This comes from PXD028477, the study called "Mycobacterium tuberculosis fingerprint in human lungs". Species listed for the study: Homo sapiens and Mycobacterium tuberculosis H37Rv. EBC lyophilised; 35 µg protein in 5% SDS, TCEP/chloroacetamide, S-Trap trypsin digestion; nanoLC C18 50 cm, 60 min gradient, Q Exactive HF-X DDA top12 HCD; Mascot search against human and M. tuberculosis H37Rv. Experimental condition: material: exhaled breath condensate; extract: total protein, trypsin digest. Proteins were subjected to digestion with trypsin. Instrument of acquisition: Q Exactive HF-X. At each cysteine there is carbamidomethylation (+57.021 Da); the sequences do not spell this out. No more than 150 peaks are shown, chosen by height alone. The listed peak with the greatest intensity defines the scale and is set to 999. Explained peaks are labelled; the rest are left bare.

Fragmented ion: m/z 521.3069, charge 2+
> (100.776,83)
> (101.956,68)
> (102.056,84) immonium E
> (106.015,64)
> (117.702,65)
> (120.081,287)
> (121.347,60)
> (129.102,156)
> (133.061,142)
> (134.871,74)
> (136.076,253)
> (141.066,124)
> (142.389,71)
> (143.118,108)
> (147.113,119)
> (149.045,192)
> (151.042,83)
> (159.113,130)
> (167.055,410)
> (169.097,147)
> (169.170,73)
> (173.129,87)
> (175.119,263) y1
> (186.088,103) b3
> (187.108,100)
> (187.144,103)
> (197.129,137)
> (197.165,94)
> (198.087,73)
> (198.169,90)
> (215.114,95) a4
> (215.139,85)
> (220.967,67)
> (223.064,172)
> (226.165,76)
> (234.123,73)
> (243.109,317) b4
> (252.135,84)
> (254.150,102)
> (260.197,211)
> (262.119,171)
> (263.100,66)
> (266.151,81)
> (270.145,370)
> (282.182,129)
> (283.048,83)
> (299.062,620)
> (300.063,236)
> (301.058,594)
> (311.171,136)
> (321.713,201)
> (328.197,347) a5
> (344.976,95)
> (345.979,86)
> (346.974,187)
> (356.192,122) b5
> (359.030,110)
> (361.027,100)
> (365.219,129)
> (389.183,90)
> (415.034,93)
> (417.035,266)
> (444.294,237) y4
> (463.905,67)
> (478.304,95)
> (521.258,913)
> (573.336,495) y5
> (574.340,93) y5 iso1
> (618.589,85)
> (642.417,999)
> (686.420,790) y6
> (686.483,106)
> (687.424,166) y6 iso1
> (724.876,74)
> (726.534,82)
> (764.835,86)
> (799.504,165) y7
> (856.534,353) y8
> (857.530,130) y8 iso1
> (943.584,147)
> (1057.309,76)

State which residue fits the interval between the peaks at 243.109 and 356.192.
The peaks are 113.083 apart, matching leucine or isoleucine (L/I) with residue mass 113.084.

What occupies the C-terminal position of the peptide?
Arginine, i.e. R.

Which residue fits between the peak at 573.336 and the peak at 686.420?
Taking the difference yields 113.084, in agreement with leucine or isoleucine (L/I), residue mass 113.084.

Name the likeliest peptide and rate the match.
* GGAGLIEAVVR - firm

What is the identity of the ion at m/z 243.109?
At m/z 243.109 the ion is b4, which denotes the first 4 residues (GGAG), charge 1+.

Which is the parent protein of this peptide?
Gamma-glutamyl phosphate reductase (proA, P9WHV1, Mycobacterium tuberculosis), residues 214 to 224.

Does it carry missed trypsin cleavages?
No site was missed.

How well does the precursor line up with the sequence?
A theoretical m/z of 521.3062 puts the error at +1.3 ppm.